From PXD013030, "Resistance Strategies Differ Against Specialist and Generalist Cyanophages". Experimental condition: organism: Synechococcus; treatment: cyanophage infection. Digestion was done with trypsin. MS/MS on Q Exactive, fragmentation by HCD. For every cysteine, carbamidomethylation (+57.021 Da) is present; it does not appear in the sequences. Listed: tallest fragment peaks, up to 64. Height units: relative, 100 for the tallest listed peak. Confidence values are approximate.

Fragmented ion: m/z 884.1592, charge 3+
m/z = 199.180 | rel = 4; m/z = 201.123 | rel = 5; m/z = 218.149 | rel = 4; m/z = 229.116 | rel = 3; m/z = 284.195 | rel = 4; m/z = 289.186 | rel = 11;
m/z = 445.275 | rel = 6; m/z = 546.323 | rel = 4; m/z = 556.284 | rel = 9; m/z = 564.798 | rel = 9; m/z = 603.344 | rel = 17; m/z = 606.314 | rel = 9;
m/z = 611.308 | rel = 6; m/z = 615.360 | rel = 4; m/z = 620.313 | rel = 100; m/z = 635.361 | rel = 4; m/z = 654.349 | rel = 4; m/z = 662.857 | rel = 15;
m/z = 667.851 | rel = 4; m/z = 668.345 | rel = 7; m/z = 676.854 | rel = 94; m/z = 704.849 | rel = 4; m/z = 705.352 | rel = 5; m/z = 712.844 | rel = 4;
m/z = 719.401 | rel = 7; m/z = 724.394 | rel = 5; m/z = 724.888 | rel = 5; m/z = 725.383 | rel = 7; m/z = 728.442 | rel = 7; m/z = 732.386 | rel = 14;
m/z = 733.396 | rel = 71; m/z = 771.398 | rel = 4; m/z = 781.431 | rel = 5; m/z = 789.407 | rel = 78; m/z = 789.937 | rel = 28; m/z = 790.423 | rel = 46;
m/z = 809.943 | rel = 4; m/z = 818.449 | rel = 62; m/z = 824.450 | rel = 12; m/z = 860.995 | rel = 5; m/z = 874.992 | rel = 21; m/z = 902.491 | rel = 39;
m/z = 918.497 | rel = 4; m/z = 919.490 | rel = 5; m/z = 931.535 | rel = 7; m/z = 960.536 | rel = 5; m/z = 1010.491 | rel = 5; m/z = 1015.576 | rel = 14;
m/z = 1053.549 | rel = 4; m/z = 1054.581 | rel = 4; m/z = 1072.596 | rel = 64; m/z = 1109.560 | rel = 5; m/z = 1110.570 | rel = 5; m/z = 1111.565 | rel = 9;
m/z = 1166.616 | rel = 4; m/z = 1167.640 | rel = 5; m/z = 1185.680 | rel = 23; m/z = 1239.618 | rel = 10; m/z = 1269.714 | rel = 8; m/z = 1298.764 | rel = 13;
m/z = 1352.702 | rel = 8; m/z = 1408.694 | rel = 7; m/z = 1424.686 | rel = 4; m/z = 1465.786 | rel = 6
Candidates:
#1 RLGHNFVGTEQILLGLIGEGTGVAAK (near certain)
Mods: none
Formula: C118H196N34O35
Monoisotopic mass: 2649.4602 Da
Precursor error: -1.7 ppm
Explained intensity: 81%
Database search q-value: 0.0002
Order not shown by the fragments: R1-F6, G8-E10, G22-V23, A25-K26
Fragment annotation: 218.149 is y2; 289.186 is y3; 445.275 is y5; 546.323 is y6; 603.344 is y7; 732.386 is y8; 789.407 is y9; 902.491 is y10; 1015.576 is y11; 1072.596 is y12; 1185.680 is y13; 1298.764 is y14; 725.383 is b6; 824.450 is b7; 1111.565 is b10; 556.284 is b10 2+; 1239.618 is b11; 620.313 is b11 2+; 1352.702 is b12; 676.854 is b12 2+; 1465.786 is b13; 733.396 is b13 2+; 789.937 is b14 2+; 818.449 is b15 2+; 874.992 is b16 2+; 931.535 is b17 2+; 201.123 is y2-NH3; 771.398 is y9-H2O; 1054.581 is y12-H2O; 611.308 is b11-H2O 2+; 667.851 is b12-H2O 2+; 668.345 is b12-NH3 2+; 724.394 is b13-H2O 2+; 724.888 is b13-NH3 2+; 781.431 is b14-NH3 2+; 809.943 is b15-NH3 2+; 284.195 is int(LLG)